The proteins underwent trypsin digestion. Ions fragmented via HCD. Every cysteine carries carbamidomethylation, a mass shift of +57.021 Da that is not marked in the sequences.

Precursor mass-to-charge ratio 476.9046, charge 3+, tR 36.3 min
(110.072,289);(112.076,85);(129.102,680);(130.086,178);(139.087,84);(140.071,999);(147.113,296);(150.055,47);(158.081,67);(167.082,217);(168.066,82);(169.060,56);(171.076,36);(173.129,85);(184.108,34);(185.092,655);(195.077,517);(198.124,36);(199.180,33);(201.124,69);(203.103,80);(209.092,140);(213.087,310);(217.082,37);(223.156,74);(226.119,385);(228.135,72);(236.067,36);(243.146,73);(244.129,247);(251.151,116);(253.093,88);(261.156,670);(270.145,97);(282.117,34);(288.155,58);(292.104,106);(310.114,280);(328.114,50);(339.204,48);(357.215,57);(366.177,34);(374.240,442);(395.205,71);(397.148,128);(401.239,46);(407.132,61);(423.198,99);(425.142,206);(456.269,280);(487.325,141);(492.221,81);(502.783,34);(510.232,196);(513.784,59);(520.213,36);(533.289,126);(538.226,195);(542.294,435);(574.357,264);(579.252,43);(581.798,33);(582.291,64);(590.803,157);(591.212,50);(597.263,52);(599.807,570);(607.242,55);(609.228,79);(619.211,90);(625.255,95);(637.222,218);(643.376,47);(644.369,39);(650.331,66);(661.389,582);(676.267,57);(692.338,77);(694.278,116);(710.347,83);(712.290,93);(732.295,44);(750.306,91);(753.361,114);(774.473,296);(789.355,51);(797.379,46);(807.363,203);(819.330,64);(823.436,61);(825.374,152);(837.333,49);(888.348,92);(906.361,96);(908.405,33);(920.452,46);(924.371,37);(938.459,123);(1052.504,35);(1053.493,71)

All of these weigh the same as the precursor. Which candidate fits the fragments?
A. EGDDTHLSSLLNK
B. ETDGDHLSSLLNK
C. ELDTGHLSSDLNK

ETDGDHLSSLLNK, candidate B. The number of matched b and y ions is 10 for A, 12 for B and 4 for C.

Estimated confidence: secure, 99%
Annotated peaks:
* 110.072 = H immonium
* 129.102 = y1-18
* 130.086 = y1-17
* 147.113 = y1
* 173.129 = internal-LS-28
* 201.124 = internal-LS
* 203.103 = a2
* 213.087 = b2-18
* 217.082 = internal-TD
* 223.156 = internal-HL-28
* 228.135 = internal-LN
* 243.146 = y2-18
* 244.129 = y2-17
* 251.151 = internal-HL
* 253.093 = internal-DH
* 261.156 = y2
* 270.145 = internal-LSS-18
* 288.155 = internal-LSS
* 310.114 = internal-GDH
* 357.215 = y3-17
* 366.177 = internal-DHL
* 374.240 = y3
* 401.239 = internal-LSSL
* 423.198 = internal-GDHL
* 425.142 = internal-DGDH
* 456.269 = y8^2+
* 487.325 = y4
* 513.784 = y9^2+
* 533.289 = y10-18^2+
* 542.294 = y10^2+
* 574.357 = y5
* 590.803 = y11-18^2+
* 599.807 = y11^2+
* 637.222 = b6-18
* 643.376 = y6-18
* 650.331 = y12^2+
* 661.389 = y6
* 750.306 = b7-18
* 774.473 = y7
* 837.333 = b8-18
* 924.371 = b9-18